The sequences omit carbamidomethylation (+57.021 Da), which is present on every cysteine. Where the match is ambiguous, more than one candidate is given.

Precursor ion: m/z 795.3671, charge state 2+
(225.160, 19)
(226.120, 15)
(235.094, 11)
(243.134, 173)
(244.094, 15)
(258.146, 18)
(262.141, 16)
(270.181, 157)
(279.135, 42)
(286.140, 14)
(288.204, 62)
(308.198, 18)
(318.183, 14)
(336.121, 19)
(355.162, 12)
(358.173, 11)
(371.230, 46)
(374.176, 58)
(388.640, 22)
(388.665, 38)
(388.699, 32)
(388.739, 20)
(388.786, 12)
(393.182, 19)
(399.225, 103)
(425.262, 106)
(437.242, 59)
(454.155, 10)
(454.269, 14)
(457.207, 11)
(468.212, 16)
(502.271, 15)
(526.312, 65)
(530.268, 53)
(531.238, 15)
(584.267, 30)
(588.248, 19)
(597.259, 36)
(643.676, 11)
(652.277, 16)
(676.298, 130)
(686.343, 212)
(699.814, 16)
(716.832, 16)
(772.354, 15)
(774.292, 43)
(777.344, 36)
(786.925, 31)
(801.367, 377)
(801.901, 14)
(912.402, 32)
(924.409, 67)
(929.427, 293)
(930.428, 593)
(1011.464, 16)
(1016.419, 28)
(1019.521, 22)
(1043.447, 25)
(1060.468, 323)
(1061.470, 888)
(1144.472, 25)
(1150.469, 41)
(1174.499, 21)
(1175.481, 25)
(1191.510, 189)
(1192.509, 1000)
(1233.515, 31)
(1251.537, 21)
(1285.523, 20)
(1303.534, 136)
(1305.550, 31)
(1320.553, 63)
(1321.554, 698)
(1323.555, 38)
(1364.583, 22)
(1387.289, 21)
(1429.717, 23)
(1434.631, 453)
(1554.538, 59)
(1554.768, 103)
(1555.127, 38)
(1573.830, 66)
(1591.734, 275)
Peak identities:
- y2+ +IR, 288.204
- y3+ +H, 425.262
- y4+ +T, 526.312
- y5+ +C, 686.343
- y6+ +D, 801.367
- y7+ +Q, 929.427
- y8+ +M, 1060.468
- y9+ +M, 1191.510
- y10+ +E, 1320.553
- b3+ +GVL, 270.181
- b4+ +E, 399.225
- b5+ +M, 530.268
- y7-NH3+, 912.402
- y8-NH3+, 1043.447
- y10-NH3+, 1303.534
- a4+, 371.230
- a5+, 502.271
- int. LEM, 374.176
Ranked matches: {"GVLEMMQDCTHIR": 0.99}
Modifications: only the fixed ones | Chemical formula: C64H108N20O21S3 | Monoisotopic mass: 1588.7160 Da | Explained intensity: 29% | Backbone bonds with an ion: 9 of 12 | Neutral mass: 1588.720 Da | Residues the ladder does not order: G1-L3, I12-R13

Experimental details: Conditions of this sample: organism: Treponema phagedenis; material: cell pellet. The digest was prepared with trypsin. Analysis was carried out on Q Exactive.